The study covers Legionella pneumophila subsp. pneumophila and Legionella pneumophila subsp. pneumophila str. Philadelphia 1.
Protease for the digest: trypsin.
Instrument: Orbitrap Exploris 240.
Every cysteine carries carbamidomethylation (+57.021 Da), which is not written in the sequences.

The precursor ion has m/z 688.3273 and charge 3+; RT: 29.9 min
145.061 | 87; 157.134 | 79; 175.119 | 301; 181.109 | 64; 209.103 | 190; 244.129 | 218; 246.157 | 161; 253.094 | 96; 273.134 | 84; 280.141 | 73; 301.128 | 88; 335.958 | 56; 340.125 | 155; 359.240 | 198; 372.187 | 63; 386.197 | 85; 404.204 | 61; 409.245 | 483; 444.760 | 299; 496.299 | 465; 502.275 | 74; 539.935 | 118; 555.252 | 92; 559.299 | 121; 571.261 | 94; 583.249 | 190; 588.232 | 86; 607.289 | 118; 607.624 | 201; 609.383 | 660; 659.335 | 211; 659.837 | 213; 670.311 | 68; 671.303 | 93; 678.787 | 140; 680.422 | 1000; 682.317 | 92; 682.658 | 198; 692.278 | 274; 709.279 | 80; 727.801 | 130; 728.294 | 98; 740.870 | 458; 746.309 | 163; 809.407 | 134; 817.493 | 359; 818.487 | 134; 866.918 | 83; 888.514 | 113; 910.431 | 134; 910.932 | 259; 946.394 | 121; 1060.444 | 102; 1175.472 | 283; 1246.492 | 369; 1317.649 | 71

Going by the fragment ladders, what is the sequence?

With a charge of 3+, the precursor at m/z 688.3273 amounts to 2061.960 Da as a neutral molecule.

y-ion ladder, read starting at the C-terminus, from H2O plus a proton (19.018):
y1 175.119: +156.101 = R
y2 246.157: +71.038 = A
y3 359.240: +113.083 = L/I
y4 496.299: +137.059 = H
y5 609.383: +113.084 = L/I
y6 680.422: +71.039 = A
y7 817.493: +137.071 = H
y8 888.514: +71.021 = A
y? 1317.649: +429.135 = a gap, left open
Spacing between the final y ion and MH+: 745.32 = a gap, left open

Reading the b ions from the N-terminus, with a proton (1.007) as the start:
b2 145.061: +144.054 = tentatively G + S, order unknown
b3 244.129: +99.068 = V
b? 583.249: +339.120 = a gap, left open
b? 746.309: +163.060 = Y
b? 946.394: +200.085 = tentatively A + E, order unknown
b? 1060.444: +114.050 = N
b? 1175.472: +115.028 = D
b? 1246.492: +71.020 = A

These singly charged ions give only part of the sequence: [144.054 Da]V[339.120 Da]Y[200.085 Da]NDAHALHLAR. Read L as L or I.

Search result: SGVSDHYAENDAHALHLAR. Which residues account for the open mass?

SG weighs 144.053, for the gap of 144.054.
SDH weighs 339.118, for the gap of 339.120.
AE weighs 200.080, for the gap of 200.085.
Calculated mass 2061.962 Da; observed 2061.960 Da.

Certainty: high, 99%
Fragment assignments: 145.061 -> b2, 175.119 -> y1, 181.109 -> AH-CO internal, 209.103 -> AH internal, 244.129 -> b3, 246.157 -> y2, 253.094 -> DH internal, 273.134 -> HY-CO internal, 280.141 -> AHA internal, 301.128 -> HY internal, 340.125 -> SDH internal, 359.240 -> y3, 409.245 -> y7 2+, 444.760 -> y8 2+, 496.299 -> y4, 502.275 -> y9 2+, 555.252 -> a6, 559.299 -> y10 2+, 583.249 -> b6, 588.232 -> b11 2+, 607.289 -> y16 3+, 607.624 -> y16 3+ M+1, 609.383 -> y5, 659.335 -> y12 2+, 659.837 -> y12 2+ M+1, 680.422 -> y6, 682.317 -> precursor-H2O 3+, 682.658 -> precursor-NH3 3+, 692.278 -> b13 2+, 727.801 -> b14 2+, 728.294 -> b7-H2O, 740.870 -> y13 2+, 746.309 -> b7, 809.407 -> y14 2+, 817.493 -> y7, 866.918 -> y15 2+, 888.514 -> y8, 910.431 -> y16 2+, 910.932 -> y16 2+ M+1, 946.394 -> b9, 1060.444 -> b10, 1175.472 -> b11, 1246.492 -> b12, 1317.649 -> y12